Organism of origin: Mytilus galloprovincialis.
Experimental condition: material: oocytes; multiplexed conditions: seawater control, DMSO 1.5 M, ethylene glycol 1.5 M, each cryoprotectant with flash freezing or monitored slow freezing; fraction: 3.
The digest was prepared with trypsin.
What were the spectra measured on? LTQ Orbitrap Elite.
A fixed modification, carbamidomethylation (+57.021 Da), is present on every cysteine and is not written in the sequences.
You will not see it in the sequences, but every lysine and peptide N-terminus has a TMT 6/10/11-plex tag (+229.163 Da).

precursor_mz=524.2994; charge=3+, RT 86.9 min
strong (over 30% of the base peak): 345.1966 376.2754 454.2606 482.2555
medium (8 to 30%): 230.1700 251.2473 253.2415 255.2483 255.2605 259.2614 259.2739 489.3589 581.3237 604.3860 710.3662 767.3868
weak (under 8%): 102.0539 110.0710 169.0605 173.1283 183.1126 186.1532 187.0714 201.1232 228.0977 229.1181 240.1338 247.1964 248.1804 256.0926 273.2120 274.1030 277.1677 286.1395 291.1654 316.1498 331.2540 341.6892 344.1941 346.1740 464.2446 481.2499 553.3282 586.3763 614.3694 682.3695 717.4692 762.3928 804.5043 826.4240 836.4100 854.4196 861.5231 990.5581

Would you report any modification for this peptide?
No modifications to list.

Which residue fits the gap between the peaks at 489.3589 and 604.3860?
The residue mass of aspartate (D) is 115.0269, which matches the gap of 115.0271.

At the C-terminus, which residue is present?
The residue is lysine (K).

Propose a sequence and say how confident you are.
DHVEGSLDIK
Conf.: firm

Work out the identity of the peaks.
| m/z | ion |
|---|---|
| 102.0539 | Imm-E |
| 110.0710 | Imm-H |
| 169.0605 | internal EG-H2O |
| 173.1283 | internal SL-CO |
| 183.1126 | internal SL-H2O |
| 187.0714 | internal EG |
| 201.1232 | internal SL |
| 229.1181 | internal VE |
| 230.1700 | whole tag |
| 256.0926 | internal EGS-H2O |
| 274.1030 | internal EGS |
| 286.1395 | internal VEG |
| 291.1654 | b3^2 |
| 316.1498 | internal SLD |
| 345.1966 | b1 |
| 376.2754 | y1 |
| 454.2606 | a2 |
| 464.2446 | b2-H2O |
| 482.2555 | b2 |
| 489.3589 | y2 |
| 553.3282 | a3 |
| 581.3237 | b3 |
| 586.3763 | y3-H2O |
| 604.3860 | y3 |
| 682.3695 | a4 |
| 710.3662 | b4 |
| 717.4692 | y4 |
| 767.3868 | b5 |
| 804.5043 | y5 |
| 826.4240 | a6 |
| 836.4100 | b6-H2O |
| 854.4196 | b6 |
| 861.5231 | y6 |
| 990.5581 | y7 |

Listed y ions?
y1, y2, y3, y4, y5, y6 and y7.